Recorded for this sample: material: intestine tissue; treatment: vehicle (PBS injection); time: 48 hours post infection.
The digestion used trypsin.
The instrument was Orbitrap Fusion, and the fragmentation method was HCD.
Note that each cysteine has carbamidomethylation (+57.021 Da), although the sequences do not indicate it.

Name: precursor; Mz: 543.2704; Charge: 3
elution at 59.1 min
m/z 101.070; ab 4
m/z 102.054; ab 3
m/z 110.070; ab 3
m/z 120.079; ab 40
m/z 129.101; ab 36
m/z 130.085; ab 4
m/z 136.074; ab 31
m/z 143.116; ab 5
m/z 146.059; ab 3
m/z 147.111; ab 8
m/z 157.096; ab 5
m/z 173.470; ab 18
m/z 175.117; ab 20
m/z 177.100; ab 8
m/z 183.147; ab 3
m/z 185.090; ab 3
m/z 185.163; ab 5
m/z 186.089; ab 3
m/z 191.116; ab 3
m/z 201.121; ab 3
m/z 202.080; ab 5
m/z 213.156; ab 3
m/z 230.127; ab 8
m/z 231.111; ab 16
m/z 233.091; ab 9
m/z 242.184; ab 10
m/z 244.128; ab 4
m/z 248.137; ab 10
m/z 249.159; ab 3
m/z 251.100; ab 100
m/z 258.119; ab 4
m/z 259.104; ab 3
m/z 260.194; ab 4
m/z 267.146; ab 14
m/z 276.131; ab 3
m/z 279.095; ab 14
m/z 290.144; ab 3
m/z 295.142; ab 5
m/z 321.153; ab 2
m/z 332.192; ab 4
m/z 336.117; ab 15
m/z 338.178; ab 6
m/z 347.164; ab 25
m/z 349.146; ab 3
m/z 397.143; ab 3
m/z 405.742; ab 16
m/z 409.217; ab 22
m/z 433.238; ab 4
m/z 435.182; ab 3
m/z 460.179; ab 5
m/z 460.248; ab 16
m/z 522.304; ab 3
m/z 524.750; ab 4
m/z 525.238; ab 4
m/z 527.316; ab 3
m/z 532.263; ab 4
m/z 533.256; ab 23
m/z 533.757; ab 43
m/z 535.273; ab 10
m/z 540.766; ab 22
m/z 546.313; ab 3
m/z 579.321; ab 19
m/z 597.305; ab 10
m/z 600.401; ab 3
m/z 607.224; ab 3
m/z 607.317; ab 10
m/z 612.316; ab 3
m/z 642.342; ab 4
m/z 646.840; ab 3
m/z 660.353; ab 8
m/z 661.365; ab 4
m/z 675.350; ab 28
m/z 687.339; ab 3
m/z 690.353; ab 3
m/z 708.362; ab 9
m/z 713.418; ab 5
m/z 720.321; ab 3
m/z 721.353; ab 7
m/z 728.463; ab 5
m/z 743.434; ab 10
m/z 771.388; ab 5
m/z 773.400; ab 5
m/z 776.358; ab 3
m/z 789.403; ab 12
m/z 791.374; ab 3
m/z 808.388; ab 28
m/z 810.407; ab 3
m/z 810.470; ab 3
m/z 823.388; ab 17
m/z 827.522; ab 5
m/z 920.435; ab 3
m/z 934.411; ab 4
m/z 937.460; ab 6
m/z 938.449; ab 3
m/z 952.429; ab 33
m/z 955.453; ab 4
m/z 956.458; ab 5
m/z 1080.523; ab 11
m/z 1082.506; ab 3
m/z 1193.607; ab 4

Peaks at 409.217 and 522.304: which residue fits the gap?
A gap of 113.087 fits leucine or isoleucine (L/I), residue mass 113.084.

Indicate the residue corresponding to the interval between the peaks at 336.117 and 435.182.
Peak-to-peak difference 99.065; matches valine (V), residue mass 99.068.

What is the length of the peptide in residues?
It has 14 residues.

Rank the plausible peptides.
DYGVLKEDEGIAYR
P(correct): 0.99
Other possibilities: nothing close

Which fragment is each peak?
175.117: y1 | 338.178: y2 | 409.217: y3 | 522.304: y4 | 579.321: y5 | 708.362: y6 | 823.388: y7 | 952.429: y8 | 1080.523: y9 | 540.766: y9++ | 1193.607: y10 | 597.305: y10++ | 646.840: y11++ | 675.350: y12++ | 279.095: b2 | 336.117: b3 | 435.182: b4 | 920.435: b8 | 525.238: b9++ | 321.153: y2-NH3 | 690.353: y6-H2O | 934.411: y8-H2O | 251.100: a2 | 129.101: GV-CO internal | 157.096: GV internal | 185.163: VL-CO internal | 213.156: VL internal | 242.184: LK internal | 433.238: YGVL internal | 102.054: immonium E | 136.074: immonium Y
Another precursor seems to contribute: QFSNFLGDR/2 at m/z 542.26, with 276.131: b2 | 290.144: y2 | 347.164: y3 | 460.248: y4 | 607.317: y5 | 721.353: y6 | 808.388: y7 | 955.453: y8